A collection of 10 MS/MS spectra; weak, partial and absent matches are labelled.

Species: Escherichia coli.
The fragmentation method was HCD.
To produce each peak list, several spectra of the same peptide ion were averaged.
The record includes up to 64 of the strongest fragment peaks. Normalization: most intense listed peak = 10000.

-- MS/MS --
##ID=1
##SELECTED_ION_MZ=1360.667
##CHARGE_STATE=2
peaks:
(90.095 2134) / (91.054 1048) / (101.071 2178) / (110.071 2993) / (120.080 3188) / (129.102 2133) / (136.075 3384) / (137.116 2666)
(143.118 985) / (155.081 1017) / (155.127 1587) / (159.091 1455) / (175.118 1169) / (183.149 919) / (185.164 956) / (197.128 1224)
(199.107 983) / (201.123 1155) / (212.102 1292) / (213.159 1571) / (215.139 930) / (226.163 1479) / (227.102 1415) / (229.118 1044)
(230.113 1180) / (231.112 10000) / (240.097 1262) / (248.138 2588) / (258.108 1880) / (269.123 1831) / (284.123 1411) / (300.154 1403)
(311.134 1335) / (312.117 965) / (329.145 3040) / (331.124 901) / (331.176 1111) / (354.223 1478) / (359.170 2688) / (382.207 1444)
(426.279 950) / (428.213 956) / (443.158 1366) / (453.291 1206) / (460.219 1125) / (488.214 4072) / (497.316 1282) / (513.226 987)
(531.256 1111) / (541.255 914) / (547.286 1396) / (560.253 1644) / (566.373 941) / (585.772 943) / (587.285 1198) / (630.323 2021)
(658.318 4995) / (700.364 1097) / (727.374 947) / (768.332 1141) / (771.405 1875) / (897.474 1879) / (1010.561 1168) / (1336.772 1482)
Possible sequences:
1. FM[Carbamidomethyl]QEAVPEGTGAM[Carbamidomethyl]AAIIGLDDASIAK, outside chance, 20%
2. FMQEAVPEGTGAM[Carbamidomethyl]AAIIGLDD[Carbamidomethyl]ASIAK, outside chance, 10%
3. FMQEAVPEGTGAM[Carbamidomethyl]AAIIGLD[Carbamidomethyl]DASIAK, outside chance, 5%
Localization is not certain.
Explained peaks (first sequence): 129.102: y1-H2O | 201.123: y2-NH3 | 587.285: y6-NH3 | 101.071: imm. Q | 120.080: imm. F

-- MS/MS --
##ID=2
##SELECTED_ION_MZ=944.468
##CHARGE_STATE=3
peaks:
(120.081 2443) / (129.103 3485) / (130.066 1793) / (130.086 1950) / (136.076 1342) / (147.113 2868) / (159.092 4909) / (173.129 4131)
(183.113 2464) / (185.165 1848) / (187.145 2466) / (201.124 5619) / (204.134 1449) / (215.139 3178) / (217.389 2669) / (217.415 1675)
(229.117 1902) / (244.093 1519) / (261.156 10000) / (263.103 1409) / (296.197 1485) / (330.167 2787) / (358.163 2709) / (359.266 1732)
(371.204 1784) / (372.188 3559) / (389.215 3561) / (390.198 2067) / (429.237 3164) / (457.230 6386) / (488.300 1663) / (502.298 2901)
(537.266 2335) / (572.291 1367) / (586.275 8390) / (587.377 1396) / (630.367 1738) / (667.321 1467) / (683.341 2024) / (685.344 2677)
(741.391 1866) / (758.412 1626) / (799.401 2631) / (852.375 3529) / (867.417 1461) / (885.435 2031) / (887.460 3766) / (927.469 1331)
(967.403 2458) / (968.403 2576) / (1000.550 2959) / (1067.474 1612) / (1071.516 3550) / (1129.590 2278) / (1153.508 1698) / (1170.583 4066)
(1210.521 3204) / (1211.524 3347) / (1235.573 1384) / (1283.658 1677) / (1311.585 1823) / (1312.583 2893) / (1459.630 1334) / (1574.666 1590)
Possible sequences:
1. TVAEMAQT[Carbamidomethyl]TWVIENAELEQQIQGGK, probable, 90%
Explained peaks: 147.113: y1 | 204.134: y2 | 261.156: y3 | 389.215: y4 | 502.298: y5 | 630.367: y6 | 758.412: y7 | 887.460: y8 | 1000.550: y9 | 1129.590: y10 | 201.124: b2 | 129.103: y1-H2O | 130.086: y1-NH3 | 372.188: y4-NH3 | 741.391: y7-NH3 | 371.204: y7-NH3^2 | 183.113: b2-H2O | 173.129: a2 | 159.092: imm. W

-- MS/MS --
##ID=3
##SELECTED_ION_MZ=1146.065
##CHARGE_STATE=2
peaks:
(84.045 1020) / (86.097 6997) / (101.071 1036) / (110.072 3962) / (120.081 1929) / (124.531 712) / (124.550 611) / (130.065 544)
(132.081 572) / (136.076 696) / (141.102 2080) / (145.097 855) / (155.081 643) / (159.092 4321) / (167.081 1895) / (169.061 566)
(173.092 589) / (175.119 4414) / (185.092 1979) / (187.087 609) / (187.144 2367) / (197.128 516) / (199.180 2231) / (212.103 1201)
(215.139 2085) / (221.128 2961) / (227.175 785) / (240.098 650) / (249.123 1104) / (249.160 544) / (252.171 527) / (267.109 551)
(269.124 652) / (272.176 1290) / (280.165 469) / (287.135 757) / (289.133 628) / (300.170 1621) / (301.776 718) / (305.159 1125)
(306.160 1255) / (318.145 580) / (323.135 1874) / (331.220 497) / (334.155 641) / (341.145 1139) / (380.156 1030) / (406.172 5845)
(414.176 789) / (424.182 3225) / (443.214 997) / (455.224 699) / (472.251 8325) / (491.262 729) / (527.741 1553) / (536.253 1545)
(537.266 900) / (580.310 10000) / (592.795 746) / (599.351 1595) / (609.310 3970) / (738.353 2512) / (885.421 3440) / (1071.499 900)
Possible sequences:
1. QVVKEGATT[Phospho]LLWFEHPAER, uncertain, 45%
2. QVVKEGAT[Phospho]TLLWFEHPAER, uncertain, 45%
Localization is not certain.
Explained peaks (first sequence): 175.119: y1 | 472.251: y4 | 609.310: y5 | 738.353: y6 | 885.421: y7 | 1071.499: y8 | 592.795: y9^2 | 287.135: y2-NH3 | 455.224: y4-NH3 | 101.071: a1 | 306.160: int(HPA) | 414.176: int(FEH) | 84.045: imm. E-H2O | 86.097: imm. L/I | 110.072: imm. H | 120.081: imm. F | 159.092: imm. W

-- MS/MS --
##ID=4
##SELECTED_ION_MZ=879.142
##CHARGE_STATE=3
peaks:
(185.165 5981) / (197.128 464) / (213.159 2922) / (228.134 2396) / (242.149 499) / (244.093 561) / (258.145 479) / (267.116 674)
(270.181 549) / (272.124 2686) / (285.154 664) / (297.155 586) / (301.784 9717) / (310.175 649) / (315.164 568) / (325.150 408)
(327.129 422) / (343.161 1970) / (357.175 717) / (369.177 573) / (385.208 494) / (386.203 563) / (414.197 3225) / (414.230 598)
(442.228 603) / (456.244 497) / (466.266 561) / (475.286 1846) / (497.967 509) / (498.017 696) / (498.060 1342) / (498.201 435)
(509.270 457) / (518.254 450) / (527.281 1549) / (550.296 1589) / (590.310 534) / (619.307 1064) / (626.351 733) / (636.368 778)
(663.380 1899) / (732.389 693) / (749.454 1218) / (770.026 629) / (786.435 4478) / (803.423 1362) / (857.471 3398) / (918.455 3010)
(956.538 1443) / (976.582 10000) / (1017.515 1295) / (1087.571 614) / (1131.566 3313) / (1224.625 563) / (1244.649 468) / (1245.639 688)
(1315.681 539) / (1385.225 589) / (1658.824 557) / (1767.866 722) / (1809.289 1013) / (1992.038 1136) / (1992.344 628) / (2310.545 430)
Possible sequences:
1. LVYEHTAK[Dimethyl:2H(6)13C(2)]GDVAALNVDALTENQK, probable, 90%
Explained peaks: 518.254: y4 | 619.307: y5 | 732.389: y6 | 803.423: y7 | 918.455: y8 | 1017.515: y9 | 509.270: y9^2 | 1131.566: y10 | 1244.649: y11 | 1315.681: y12 | 213.159: b2 | 258.145: y2-NH3 | 185.165: a2 | 242.149: int(VAA) | 272.124: int(GDV) | 343.161: int(GDVA) | 357.175: int(DVAA) | 442.228: int(LNVD) | 1245.639: y11+i

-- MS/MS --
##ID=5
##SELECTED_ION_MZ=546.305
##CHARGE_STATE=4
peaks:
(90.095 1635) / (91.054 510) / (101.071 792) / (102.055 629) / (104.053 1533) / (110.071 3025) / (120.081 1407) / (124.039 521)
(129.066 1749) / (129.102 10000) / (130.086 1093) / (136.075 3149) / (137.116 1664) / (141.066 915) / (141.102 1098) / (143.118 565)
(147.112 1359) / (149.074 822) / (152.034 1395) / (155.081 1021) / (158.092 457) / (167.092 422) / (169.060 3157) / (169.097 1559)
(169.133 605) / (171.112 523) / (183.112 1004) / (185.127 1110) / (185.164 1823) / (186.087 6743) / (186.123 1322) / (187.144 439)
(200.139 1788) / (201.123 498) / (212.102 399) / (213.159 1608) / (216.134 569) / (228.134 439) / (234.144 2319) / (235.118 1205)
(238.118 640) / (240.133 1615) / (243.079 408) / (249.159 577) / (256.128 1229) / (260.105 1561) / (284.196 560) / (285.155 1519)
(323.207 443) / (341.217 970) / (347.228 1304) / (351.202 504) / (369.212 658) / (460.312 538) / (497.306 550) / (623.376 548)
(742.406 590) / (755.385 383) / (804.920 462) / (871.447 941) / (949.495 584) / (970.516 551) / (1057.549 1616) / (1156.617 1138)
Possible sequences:
1. PGTIKPHTK[Label:13C(6)15N(2)]FESEVYILSK, secure, 99%
Explained peaks: 147.112: y1 | 234.144: y2 | 347.228: y3 | 460.312: y4 | 623.376: y5 | 155.081: b2 | 256.128: b3 | 369.212: b4 | 497.306: b5 | 249.159: b5^2 | 129.102: y1-H2O | 130.086: y1-NH3 | 216.134: y2-H2O | 238.118: b3-H2O | 351.202: b4-H2O | 228.134: a3 | 341.217: a4 | 102.055: imm. E | 110.071: imm. H | 120.081: imm. F | 136.075: imm. Y

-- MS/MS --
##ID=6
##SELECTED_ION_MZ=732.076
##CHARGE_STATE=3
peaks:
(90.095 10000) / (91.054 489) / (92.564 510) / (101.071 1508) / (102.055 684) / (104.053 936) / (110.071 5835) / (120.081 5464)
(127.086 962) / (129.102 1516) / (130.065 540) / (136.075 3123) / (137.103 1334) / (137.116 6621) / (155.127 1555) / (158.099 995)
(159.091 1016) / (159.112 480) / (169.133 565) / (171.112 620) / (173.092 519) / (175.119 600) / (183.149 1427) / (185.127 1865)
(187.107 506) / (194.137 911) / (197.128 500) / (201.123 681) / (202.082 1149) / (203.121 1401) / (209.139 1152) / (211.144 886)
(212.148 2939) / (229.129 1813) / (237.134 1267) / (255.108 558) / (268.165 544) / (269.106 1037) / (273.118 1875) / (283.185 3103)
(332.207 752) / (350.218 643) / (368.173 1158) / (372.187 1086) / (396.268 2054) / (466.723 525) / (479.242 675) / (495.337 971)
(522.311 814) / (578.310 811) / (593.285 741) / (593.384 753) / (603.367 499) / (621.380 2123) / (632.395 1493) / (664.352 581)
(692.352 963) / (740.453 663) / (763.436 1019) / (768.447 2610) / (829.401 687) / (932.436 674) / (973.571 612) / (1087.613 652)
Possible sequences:
1. K[Label:13C(6)15N(2)]LNSAVFPGGQGGPLMHVIAGK[Label:13C(6)15N(2)], secure, 99%
Explained peaks: 155.127: y1 | 212.148: y2 | 283.185: y3 | 396.268: y4 | 495.337: y5 | 632.395: y6 | 763.436: y7 | 973.571: y9 | 1087.613: y11 | 522.311: b5 | 621.380: b6 | 768.447: b7 | 137.116: y1-H2O | 194.137: y2-H2O | 603.367: b6-H2O | 593.384: a6 | 740.453: a7 | 255.108: int(NSA-H2O) | 268.165: int(GPL) | 273.118: int(NSA) | 350.218: int(HVI) | 368.173: int(MHV) | 372.187: int(NSAV) | 479.242: int(PLMH) | 578.310: int(PLMHV) | 101.071: imm. Q | 104.053: imm. M | 110.071: imm. H | 120.081: imm. F

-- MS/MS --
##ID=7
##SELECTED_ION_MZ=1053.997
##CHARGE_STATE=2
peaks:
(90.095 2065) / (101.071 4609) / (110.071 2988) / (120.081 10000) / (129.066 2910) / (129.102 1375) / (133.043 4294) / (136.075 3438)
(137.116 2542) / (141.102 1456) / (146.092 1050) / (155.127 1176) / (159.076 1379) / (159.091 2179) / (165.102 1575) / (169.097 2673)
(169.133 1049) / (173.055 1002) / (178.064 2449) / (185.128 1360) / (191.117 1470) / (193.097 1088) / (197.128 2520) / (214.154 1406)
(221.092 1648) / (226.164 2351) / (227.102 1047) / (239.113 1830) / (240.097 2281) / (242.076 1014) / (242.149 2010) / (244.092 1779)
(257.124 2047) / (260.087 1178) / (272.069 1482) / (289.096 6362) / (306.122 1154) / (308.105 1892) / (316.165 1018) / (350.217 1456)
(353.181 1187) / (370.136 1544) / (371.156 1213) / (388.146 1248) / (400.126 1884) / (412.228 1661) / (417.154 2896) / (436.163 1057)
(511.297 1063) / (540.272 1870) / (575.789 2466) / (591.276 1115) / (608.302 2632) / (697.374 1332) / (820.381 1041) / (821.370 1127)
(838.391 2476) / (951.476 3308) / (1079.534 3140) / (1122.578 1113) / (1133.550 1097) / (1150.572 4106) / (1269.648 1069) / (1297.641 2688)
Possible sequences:
1. GSDGAVGTPAFTEGYWVADAK[Label:13C(6)15N(2)], probable, 90%
Explained peaks: 155.127: y1 | 226.164: y2 | 412.228: y4 | 511.297: y5 | 697.374: y6 | 260.087: b3 | 388.146: b5 | 137.116: y1-H2O | 242.076: b3-H2O | 370.136: b5-H2O | 244.092: int(DGA) | 316.165: int(PAF) | 120.081: imm. F | 136.075: imm. Y | 159.091: imm. W

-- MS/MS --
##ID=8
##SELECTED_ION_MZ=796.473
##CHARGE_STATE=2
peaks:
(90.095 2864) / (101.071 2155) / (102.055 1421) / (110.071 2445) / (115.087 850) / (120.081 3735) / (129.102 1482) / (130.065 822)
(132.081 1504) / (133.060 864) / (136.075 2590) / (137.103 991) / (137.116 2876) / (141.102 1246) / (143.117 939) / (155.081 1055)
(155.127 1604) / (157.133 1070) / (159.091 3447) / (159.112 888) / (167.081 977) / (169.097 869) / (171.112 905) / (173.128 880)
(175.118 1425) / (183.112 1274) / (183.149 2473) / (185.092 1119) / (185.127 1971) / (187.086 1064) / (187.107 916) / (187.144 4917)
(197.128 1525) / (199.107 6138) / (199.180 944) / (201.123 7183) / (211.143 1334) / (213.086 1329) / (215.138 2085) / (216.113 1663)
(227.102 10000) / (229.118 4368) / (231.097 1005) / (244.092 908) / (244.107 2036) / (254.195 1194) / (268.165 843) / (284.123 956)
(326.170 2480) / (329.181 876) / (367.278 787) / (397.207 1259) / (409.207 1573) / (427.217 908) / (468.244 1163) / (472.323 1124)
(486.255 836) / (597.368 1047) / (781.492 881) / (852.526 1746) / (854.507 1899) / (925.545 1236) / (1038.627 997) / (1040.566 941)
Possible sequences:
1. TLPELSVAALTEIVK[Label:13C(6)15N(2)], probable, 90%
Explained peaks: 155.127: y1 | 254.195: y2 | 367.278: y3 | 597.368: y5 | 781.492: y7 | 852.526: y8 | 1038.627: y10 | 215.138: b2 | 137.116: y1-H2O | 197.128: b2-H2O | 187.144: a2 | 102.055: imm. E

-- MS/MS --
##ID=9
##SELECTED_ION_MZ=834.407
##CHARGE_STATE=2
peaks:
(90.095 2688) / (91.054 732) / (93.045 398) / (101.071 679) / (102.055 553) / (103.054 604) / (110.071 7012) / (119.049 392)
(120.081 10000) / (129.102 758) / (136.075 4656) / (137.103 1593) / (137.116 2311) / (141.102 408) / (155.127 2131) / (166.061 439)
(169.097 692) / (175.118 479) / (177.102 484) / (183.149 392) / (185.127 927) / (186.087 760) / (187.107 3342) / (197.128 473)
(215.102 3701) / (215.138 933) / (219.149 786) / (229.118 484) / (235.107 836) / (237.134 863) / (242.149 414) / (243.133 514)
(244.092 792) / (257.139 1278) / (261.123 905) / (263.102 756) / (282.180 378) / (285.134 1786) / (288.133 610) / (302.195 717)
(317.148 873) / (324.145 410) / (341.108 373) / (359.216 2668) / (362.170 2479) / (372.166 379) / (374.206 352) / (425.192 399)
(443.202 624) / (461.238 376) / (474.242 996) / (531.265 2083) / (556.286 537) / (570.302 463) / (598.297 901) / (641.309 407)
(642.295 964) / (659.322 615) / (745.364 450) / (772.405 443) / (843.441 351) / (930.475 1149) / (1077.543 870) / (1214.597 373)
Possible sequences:
1. DVFVHFSAIQGN[Deamidated]GFK[Deamidated], favoured, 75%
2. DVFVHFSAIQ[Deamidated]GNGFK[Deamidated], outside chance, 15%
Localization is not certain.
Explained peaks (first sequence): 215.102: b2 | 362.170: b3 | 461.238: b4 | 598.297: b5 | 745.364: b6 | 187.107: a2 | 570.302: a5 | 372.166: int(HFS) | 443.202: int(HFSA) | 531.265: int(FVHF) | 101.071: imm. Q | 110.071: imm. H | 120.081: imm. F

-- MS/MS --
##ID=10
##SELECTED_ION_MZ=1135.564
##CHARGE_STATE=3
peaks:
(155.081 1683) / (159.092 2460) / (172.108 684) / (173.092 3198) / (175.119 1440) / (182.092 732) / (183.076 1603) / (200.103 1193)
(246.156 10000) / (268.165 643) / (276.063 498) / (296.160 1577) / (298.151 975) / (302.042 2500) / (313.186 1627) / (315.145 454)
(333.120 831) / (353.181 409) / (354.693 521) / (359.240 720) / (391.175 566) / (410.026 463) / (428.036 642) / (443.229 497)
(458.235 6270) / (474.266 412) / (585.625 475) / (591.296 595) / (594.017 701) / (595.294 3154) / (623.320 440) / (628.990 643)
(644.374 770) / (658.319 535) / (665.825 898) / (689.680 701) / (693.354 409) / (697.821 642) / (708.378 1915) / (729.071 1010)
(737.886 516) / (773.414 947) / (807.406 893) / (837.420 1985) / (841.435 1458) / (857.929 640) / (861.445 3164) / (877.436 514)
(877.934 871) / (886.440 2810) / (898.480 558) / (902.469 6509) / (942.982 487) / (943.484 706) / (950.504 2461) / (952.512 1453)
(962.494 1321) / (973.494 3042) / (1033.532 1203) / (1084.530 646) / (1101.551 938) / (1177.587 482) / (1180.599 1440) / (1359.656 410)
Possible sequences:
1. T[Phospho]AEEAIFAAHLAHEALGTNWLKLEIHPDAR, uncertain, 60%
2. TAEEAIFAAHLAHEALGT[Phospho]NWLKLEIHPDAR, outside chance, 30%
Localization is not certain.
Explained peaks (first sequence): 175.119: y1 | 246.156: y2 | 458.235: y4 | 595.294: y5 | 298.151: y5^2 | 708.378: y6 | 354.693: y6^2 | 837.420: y7 | 950.504: y8 | 737.886: y12-NH3^2 | 155.081: b2-H3PO4 | 857.929: b17-H3PO4^2 | 159.092: imm. W